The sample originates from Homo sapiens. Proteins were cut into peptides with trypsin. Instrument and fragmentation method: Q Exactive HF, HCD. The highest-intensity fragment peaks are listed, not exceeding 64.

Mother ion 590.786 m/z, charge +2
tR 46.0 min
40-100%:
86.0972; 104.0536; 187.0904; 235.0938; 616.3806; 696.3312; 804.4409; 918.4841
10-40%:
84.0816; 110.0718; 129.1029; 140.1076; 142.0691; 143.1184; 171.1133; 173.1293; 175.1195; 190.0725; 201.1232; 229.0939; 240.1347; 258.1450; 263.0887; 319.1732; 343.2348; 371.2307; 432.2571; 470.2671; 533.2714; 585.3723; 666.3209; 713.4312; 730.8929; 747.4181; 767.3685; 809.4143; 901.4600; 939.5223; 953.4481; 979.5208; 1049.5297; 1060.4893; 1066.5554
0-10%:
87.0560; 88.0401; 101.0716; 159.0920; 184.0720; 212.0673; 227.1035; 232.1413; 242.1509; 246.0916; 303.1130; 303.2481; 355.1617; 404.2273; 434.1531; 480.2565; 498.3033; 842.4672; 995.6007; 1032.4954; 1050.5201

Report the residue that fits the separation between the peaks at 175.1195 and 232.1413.
The observed gap, 57.0218, agrees with the residue mass of glycine (G), 57.0215.

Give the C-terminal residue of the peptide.
R, that is, arginine.

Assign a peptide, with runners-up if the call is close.
MMNGMK[Propionyl]LSGR
P(correct): 90%

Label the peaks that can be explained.
m/z 86.0972: immonium L/I
m/z 87.0560: immonium N
m/z 104.0536: immonium M
m/z 173.1293: internal-LS-CO
m/z 175.1195: y1
m/z 201.1232: internal-LS
m/z 232.1413: y2
m/z 235.0938: a2
m/z 240.1347: internal-LSG-H2O
m/z 246.0916: internal-MN
m/z 258.1450: internal-LSG
m/z 263.0887: b2
m/z 303.1130: internal-MNG
m/z 319.1732: y3
m/z 432.2571: y4
m/z 434.1531: b4
m/z 616.3806: y5
m/z 747.4181: y6
m/z 804.4409: y7
m/z 901.4600: y8-NH3
m/z 918.4841: y8
m/z 1032.4954: y9-NH3
m/z 1049.5297: y9

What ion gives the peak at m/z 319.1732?
For m/z 319.1732, the assignment is y3: the last 3 residues (SGR), charge 1+.

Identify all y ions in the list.
y1, y2, y3, y4, y5, y6, y7, y8 and y9.